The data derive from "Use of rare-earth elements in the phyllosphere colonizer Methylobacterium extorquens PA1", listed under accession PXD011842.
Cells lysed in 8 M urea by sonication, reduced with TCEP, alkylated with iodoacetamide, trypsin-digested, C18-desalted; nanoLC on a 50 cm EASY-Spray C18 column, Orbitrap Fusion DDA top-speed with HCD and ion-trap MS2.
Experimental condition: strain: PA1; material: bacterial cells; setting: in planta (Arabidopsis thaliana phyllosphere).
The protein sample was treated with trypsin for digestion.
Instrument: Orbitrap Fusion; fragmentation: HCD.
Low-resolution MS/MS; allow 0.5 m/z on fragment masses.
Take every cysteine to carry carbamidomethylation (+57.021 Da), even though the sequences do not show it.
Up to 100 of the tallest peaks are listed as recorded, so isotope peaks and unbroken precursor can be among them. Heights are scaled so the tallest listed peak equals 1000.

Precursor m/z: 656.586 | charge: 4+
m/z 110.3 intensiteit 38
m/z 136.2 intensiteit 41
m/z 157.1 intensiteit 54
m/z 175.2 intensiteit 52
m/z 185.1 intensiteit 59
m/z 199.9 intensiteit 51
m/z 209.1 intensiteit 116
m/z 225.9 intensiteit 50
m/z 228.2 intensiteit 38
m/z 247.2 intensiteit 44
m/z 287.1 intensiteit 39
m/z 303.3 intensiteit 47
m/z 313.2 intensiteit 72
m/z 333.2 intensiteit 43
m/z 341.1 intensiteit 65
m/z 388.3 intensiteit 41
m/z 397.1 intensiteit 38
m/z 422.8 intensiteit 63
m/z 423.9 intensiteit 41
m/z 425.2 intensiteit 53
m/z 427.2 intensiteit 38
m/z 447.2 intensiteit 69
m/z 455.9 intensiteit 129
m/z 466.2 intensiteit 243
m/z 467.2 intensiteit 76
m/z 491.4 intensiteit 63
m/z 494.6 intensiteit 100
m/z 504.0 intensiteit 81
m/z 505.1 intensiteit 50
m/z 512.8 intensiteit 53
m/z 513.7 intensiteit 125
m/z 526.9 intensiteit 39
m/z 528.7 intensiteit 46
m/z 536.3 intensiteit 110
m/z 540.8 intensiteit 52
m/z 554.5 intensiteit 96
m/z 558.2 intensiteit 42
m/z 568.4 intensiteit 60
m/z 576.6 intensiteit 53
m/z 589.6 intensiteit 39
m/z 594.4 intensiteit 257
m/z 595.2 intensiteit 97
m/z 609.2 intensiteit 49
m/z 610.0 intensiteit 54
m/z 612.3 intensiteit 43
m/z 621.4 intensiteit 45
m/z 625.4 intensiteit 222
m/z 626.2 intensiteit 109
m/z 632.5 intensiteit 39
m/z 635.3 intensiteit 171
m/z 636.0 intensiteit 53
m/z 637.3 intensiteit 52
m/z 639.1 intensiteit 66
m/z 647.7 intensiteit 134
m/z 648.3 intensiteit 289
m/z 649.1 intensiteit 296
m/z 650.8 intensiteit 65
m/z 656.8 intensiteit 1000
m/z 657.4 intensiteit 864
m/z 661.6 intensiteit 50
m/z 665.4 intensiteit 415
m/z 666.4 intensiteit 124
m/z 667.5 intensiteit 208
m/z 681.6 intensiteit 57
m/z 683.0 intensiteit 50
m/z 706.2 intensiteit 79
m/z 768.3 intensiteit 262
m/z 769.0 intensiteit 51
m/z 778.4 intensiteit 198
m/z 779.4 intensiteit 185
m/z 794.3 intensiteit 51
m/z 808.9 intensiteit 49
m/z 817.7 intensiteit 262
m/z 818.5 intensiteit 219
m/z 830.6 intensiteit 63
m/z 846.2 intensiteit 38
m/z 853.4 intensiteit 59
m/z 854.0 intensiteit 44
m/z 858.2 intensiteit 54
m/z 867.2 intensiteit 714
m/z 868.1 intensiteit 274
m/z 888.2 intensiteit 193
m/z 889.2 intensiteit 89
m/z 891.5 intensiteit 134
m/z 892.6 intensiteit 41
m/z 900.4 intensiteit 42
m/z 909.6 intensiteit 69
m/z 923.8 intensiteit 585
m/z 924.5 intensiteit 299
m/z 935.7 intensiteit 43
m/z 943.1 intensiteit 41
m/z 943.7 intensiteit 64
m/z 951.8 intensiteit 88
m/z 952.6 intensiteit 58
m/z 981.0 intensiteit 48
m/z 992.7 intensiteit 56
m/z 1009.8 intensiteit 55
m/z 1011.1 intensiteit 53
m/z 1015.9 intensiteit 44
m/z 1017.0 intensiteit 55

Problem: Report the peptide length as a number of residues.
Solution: The peptide is 23 residues long.

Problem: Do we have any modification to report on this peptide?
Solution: Negative.

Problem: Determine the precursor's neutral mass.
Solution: Evaluating 4 × (m/z − 1.00728) gives 2622.315 Da.

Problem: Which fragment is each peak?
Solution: 175.2 y1 +R, 303.3 y2 +Q, 466.2 y3 +Y, 594.4 y4 +Q, 665.4 y5 +A, 778.4 y6 +I, 891.5 y7 +I, 951.8 y16^2, 209.1 b2 +HA, 425.2 b4 +SE, 625.4 b6 +EA, 313.2 b6^2, 768.3 b14^2, 817.7 b15^2 +V, 867.2 b16^2 +V, 923.8 b17^2 +I, 157.1 y1-H2O, 536.3 b5-H2O, 136.2 immonium Y, 467.2 y3+i, 595.2 y4+i, 626.2 b6+i, 666.4 y5+i, 892.6 y7+i

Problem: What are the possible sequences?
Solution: HASEEAPQDGQLRDVVIIAQYQR, high, 99%

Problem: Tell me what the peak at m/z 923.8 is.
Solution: mz=923.8; ion=b17^2; description=the first 17 residues (HASEEAPQDGQLRDVVI), charge 2+

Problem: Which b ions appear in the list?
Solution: b2, b4, b6, b14, b15, b16 and b17.

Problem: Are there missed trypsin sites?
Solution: Cleavage was missed after R13, for a total of 1.